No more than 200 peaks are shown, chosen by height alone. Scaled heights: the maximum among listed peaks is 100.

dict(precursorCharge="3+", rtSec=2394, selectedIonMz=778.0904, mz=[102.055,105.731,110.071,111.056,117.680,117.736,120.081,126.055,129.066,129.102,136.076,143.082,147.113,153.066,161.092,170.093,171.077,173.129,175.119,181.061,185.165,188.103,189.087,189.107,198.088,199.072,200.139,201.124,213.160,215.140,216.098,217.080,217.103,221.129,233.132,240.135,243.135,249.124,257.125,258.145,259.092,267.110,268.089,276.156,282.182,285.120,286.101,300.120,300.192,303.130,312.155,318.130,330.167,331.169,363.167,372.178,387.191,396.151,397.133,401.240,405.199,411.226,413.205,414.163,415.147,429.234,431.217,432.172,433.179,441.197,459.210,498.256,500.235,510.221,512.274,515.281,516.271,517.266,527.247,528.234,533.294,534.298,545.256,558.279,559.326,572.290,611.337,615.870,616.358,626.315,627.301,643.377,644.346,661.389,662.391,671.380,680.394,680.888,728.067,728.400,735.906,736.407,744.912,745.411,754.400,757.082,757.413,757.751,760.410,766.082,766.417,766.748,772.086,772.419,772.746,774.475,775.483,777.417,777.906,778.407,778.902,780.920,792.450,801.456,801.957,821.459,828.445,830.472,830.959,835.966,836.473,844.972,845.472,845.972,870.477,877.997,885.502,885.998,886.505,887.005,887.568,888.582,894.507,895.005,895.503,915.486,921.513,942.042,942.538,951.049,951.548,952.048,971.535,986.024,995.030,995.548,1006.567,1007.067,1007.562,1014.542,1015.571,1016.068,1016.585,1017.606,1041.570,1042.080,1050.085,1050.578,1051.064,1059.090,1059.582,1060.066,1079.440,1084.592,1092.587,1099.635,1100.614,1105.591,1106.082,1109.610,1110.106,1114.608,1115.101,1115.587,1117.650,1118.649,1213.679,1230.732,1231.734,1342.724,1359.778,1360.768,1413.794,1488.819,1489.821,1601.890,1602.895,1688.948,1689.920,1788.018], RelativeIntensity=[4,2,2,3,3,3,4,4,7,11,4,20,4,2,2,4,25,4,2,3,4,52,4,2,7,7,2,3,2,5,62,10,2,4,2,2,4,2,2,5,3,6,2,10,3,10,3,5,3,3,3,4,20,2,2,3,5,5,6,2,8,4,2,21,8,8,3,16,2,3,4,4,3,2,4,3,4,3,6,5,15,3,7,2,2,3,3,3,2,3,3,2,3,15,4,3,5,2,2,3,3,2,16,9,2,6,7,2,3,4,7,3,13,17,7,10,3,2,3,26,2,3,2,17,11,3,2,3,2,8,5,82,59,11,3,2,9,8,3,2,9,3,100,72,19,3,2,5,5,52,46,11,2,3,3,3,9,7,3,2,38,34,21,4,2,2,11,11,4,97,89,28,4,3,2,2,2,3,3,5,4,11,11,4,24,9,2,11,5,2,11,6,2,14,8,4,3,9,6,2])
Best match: NTSEIVSIEELTELLKKEEK
Chance of being right: 99%
Other contenders: none found
Matched intensity: 74%
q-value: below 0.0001
Taxon: Methanococcus maripaludis
Observed mass: 2331.249 Da
Matched peaks: [(894.507, "y15 2+"), (1059.090, "y18 2+"), (844.972, "y14 2+"), (895.005, "y15 2+ isotope"), (216.098, "b2"), (845.472, "y14 2+ isotope"), (188.103, "a2"), (951.049, "y16 2+"), (951.548, "y16 2+ isotope"), (1015.571, "y17 2+"), (1016.068, "y17 2+ isotope"), (171.077, "int(TS-H2O)"), (1117.650, "y9"), (414.163, "b4-H2O"), (330.167, "int(SEI)"), (895.503, "y15 2+ 2nd isotope"), (772.419, "precursor-H2O 3+ isotope"), (801.456, "y13 2+"), (744.912, "y12 2+"), (432.172, "b4"), (533.294, "y4"), (661.389, "y5"), (1488.819, "y12"), (772.086, "precursor-H2O 3+"), (129.102, "y1-H2O"), (845.972, "y14 2+ 2nd isotope"), (1230.732, "y10"), (952.048, "y16 2+ 2nd isotope"), (1050.085, "y18-H2O 2+"), (1050.578, "y18-H2O 2+ isotope"), (1359.778, "y11"), (801.957, "y13 2+ isotope"), (774.475, "y6"), (285.120, "b3-H2O"), (217.080, "int(SE)"), (276.156, "y2"), (1118.649, "y9 isotope"), (885.502, "y15-H2O 2+"), (745.411, "y12 2+ isotope"), (1006.567, "y17-H2O 2+"), (1688.948, "y14"), (835.966, "y14-H2O 2+"), (405.199, "y3"), (1489.821, "y12 isotope"), (429.234, "int(SEIV)"), (415.147, "b4-NH3"), (885.998, "y15-H2O 2+ isotope"), (199.072, "b2-NH3"), (198.088, "b2-H2O"), (1007.067, "y17-H2O 2+ isotope"), (545.256, "b5"), (527.247, "b5-H2O"), (1109.610, "y19 2+"), (300.120, "int(TSE-H2O)"), (528.234, "b5-NH3"), (942.042, "y16-H2O 2+"), (1231.734, "y10 isotope"), (942.538, "y16-H2O 2+ isotope"), (836.473, "y14-H2O 2+ isotope"), (215.140, "int(LT)"), (680.394, "y11 2+"), (258.145, "y2-H2O"), (387.191, "y3-H2O"), (459.210, "int(SIEE)"), (189.087, "int(TS)"), (102.055, "E immonium"), (243.135, "int(EI)"), (1110.106, "y19 2+ isotope"), (147.113, "y1"), (185.165, "int(IV-CO)"), (318.130, "int(TSE)"), (173.129, "int(SI-CO)"), (516.271, "y4-NH3"), (662.391, "y5 isotope"), (626.315, "b6-H2O"), (627.301, "b6-NH3"), (615.870, "y10 2+"), (201.124, "int(SI)"), (517.266, "a5"), (282.182, "int(IVS-H2O)"), (312.155, "int(SEI-H2O)"), (372.178, "int(IEE)"), (300.192, "int(IVS)"), (259.092, "int(EE)"), (431.217, "int(TSEI)"), (775.483, "y6 isotope"), (515.281, "y4-H2O"), (303.130, "b3"), (534.298, "y4 isotope"), (886.505, "y15-H2O 2+ 2nd isotope"), (735.906, "y12-H2O 2+"), (1007.562, "y17-H2O 2+ 2nd isotope"), (286.101, "b3-NH3"), (213.160, "int(IV)"), (433.179, "b4 isotope"), (792.450, "y13-H2O 2+"), (189.107, "a2 isotope"), (736.407, "y12-H2O 2+ isotope"), (331.169, "int(SEI) isotope"), (559.326, "y9 2+"), (1099.635, "y9-H2O"), (1100.614, "y9-NH3"), (1788.018, "y15"), (217.103, "b2 isotope"), (643.377, "y5-H2O"), (887.005, "y15-H2O 2+ 3rd isotope"), (161.092, "int(TS-CO)")]

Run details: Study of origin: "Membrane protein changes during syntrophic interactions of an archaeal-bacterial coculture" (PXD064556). Species in the dataset: Nitratidesulfovibrio vulgaris str. Hildenborough and Methanococcus maripaludis S2. Conditions of this sample: treatment: monoculture; material: whole cells; medium: CCMA medium, anaerobic, 37 °C; time: stationary phase. The enzyme used for digestion was trypsin. Mass spectrometer Orbitrap Exploris 480, fragmentation HCD.